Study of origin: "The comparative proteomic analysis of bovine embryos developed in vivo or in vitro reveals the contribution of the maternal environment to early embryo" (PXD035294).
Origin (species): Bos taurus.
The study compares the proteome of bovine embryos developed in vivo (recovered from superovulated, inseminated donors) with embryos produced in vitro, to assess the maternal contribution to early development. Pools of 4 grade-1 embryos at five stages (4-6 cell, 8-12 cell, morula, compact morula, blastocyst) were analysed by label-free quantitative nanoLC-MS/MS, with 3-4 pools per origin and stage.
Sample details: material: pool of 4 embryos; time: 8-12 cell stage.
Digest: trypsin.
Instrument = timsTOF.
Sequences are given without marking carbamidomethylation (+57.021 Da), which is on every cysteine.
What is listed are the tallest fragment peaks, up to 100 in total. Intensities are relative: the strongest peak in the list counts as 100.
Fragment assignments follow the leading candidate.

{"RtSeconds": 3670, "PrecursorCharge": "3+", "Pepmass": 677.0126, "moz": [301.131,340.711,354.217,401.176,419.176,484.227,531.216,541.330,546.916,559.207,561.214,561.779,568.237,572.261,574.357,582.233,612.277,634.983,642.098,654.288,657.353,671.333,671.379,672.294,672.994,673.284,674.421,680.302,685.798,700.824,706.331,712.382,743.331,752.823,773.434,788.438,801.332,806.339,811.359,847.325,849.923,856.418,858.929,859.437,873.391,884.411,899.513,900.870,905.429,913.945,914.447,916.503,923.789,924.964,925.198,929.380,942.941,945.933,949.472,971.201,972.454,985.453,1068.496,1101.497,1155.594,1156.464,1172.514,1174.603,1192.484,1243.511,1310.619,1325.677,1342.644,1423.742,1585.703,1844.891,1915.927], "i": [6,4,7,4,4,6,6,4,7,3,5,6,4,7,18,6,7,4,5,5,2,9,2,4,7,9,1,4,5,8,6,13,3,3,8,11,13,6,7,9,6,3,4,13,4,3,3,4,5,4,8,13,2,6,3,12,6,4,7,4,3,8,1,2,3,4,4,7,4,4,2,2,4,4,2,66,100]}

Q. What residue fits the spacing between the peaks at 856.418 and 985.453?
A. Delta = 129.035; match: glutamate (E) (residue mass 129.043).

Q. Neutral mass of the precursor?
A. 2028.016 Da, where the mass equals 3 times (m/z − 1.00728).

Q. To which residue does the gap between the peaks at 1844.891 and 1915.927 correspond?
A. A gap of 71.036 fits alanine (A), residue mass 71.037.

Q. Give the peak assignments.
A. 484.227 (b8-H2O++); 559.207 (int(EEYH)); 574.357 (y5+); 612.277 (b10-H2O++); 671.333 (p-NH3+++); 712.382 (y12++); 743.331 (b6+); 788.438 (y7+); 849.923 (y14-NH3++); 856.418 (b7+); 913.945 (y15-H2O++); 914.447 (y15-NH3++); 916.503 (y8+); 949.472 (y16-H2O++); 985.453 (b8+); 1155.594 (y10-H2O+); 1423.742 (y12+); 1844.891 (y15+); 1915.927 (y16+)

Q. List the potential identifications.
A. IAEEYHLEQQDVNSLLK
How sure: 0.99
Not ruled out: n/a

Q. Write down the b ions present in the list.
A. b6, b7 and b8.